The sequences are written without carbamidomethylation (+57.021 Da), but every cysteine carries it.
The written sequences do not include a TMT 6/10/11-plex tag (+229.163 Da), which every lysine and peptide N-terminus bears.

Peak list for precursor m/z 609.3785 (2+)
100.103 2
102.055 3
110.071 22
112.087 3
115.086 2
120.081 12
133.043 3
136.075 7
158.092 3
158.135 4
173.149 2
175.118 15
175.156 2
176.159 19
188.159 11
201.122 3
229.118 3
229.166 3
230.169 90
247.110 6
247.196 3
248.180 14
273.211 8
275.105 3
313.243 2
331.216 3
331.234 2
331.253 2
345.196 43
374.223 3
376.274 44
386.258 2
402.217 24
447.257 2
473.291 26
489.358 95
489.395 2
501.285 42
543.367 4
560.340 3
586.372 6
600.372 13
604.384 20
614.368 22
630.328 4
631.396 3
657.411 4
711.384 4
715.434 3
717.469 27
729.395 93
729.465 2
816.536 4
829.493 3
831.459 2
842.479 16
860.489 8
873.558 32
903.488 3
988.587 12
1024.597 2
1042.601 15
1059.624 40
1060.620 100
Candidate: DGVLDLK (confident, 99%)
Modified residues: only the fixed ones
Formula: C49[13C]8H98N10[15N]2O16
Error: -0.7 ppm
Share of listed intensity explained: 62%
Cleavages seen: 6 of 6
Source protein: E2F/DP family winged-helix DNA-binding domain-containing protein (NEMVEDRAFT_v1g235633, A7SL09)
Taxon: Nematostella vectensis
Peak assignments:
100.103 2 ?
102.055 3 ?
110.071 22 ?
112.087 3 ?
115.086 2 ?
120.081 12 ?
133.043 3 ?
136.075 7 ?
158.092 3 ?
158.135 4 ?
173.149 2 ?
175.118 15 ?
175.156 2 ?
176.159 19 ?
188.159 11 ?
201.122 3 int. LD-CO
229.118 3 int. LD
229.166 3 ?
230.169 90 cleaved tag
247.110 6 ?
247.196 3 ?
248.180 14 ?
273.211 8 ?
275.105 3 ?
313.243 2 ?
331.216 3 ?
331.234 2 ?
331.253 2 ?
345.196 43 b1
374.223 3 a2
376.274 44 y1
386.258 2 ?
402.217 24 b2
447.257 2 ?
473.291 26 a3
489.358 95 y2
489.395 2 ?
501.285 42 b3
543.367 4 ?
560.340 3 ?
586.372 6 y3-H2O
600.372 13 parent-H2O 2+
604.384 20 y3
614.368 22 b4
630.328 4 ?
631.396 3 ?
657.411 4 ?
711.384 4 b5-H2O
715.434 3 ?
717.469 27 y4
729.395 93 b5
729.465 2 ?
816.536 4 y5
829.493 3 ?
831.459 2 ?
842.479 16 b6
860.489 8 ?
873.558 32 y6
903.488 3 ?
988.587 12 ?
1024.597 2 ?
1042.601 15 ?
1059.624 40 ?
1060.620 100 ?

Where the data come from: Sample organism: Nematostella vectensis. Sample conditions: material: decellularized mesoglea (extracellular matrix). The digesting enzyme was trypsin. Source instrument: Q Exactive.